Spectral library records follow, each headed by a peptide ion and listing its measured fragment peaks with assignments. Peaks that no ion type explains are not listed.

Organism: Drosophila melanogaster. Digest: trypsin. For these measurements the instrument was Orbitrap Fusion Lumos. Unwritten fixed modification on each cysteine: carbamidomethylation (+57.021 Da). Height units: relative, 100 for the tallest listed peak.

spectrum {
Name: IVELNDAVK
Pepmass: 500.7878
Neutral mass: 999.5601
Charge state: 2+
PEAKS
147.1128   3 <y1>
185.1666   43 <a2>
213.1618   12 <b2>
317.2194   3 <y3>
342.2088   2 <b3>
432.2475   2 <y4>
492.2762   3 <precursor-NH3++>
546.2919   5 <y5>
659.3779   17 <y6>
770.4114   11 <y7-H2O>
788.4251   100 <y7>
887.4938   28 <y8>
}
Probability correct: 99%

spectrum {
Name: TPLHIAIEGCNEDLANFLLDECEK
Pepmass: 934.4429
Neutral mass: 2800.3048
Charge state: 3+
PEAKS
436.1840   9 <y3>
562.3295   9 <b5>
565.2286   16 <y4>
633.3722   12 <b6>
668.3162   10 <b12++>
680.2569   38 <y5>
717.3239   12 <b13-NH3++>
746.4540   30 <b7>
782.3801   12 <b14++>
793.3401   65 <y6>
875.4816   24 <b8>
906.4215   74 <y7>
932.5291   11 <b9>
1053.4904   52 <y8>
1092.5471   11 <b10>
1167.5284   95 <y9>
1221.5590   10 <y10-NH3>
1238.5646   87 <y10>
1351.6461   26 <y11>
1450.6536   100 <b13>
1466.6801   21 <y12>
1545.7247   13 <b14-H2O>
}
Probability correct: 99%

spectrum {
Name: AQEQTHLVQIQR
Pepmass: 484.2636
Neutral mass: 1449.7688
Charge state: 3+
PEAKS
175.1184   8 <y1>
183.0755   15 <b2-NH3>
200.1017   16 <b2>
303.1728   8 <y2>
416.2659   15 <y3>
447.2780   9 <y7++>
497.7977   11 <y8++>
544.3199   34 <y4>
553.3156   3 <y9-NH3++>
617.8366   2 <y10-NH3++>
643.3867   42 <y5>
756.4702   35 <y6>
893.5223   9 <y7>
994.5845   10 <y8>
1104.6071   23 <y9-H2O>
1233.6654   87 <y10-H2O>
1251.6749   76 <y10>
1362.7172   100 <y11-NH3>
}
Probability correct: 99%